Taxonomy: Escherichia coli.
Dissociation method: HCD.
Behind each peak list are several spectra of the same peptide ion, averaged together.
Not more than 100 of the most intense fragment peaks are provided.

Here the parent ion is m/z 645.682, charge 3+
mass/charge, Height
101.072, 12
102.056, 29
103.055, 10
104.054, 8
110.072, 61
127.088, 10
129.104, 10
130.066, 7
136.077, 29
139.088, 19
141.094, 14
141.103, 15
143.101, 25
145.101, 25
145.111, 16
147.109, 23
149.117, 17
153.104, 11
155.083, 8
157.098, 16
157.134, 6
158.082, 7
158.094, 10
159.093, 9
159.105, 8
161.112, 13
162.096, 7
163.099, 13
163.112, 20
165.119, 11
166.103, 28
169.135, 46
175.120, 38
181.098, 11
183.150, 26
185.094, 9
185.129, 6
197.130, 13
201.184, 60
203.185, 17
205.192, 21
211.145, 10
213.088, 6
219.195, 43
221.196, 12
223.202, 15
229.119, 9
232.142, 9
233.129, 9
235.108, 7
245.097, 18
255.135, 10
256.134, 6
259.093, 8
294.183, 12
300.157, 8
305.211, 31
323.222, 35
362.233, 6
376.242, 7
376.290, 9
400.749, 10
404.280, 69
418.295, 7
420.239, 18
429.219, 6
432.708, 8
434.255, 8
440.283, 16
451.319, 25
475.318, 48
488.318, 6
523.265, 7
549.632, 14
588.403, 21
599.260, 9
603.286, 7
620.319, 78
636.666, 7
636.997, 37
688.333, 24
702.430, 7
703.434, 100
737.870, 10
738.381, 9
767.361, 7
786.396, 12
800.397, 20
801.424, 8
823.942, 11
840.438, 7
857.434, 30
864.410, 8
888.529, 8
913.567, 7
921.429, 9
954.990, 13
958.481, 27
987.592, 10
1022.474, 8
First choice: (+304.21)-VALDPLTGPM(+15.99)PYQGR [99%]
Modifications: an iTRAQ 8-plex tag on the N-terminus and oxidation on M10; Elemental formula: C79[13C]7H139N22[15N]O25S; Calculated mass: 1934.0238 Da; Bonds covered: 12 of 14; Organism: Escherichia coli; Order not fixed by the main ion series: P5-L6, Y12-Q13
Ions assigned:
101.072: immonium Q
104.054: immonium M
136.077: immonium Y
158.094: y1-NH3
175.120: y1
232.142: y2
256.134: internal TGP
300.157: internal ALD
305.211: tag ion
376.290: a1
404.280: b1
432.708: y7++
475.318: b2
523.265: y4
588.403: b3
603.286: y5-NH3
620.319: y5
703.434: b4
767.361: y6
857.434: y8-CH4SO
864.410: y7
913.567: b6
921.429: y8
958.481: y9-CH4SO
1022.474: y9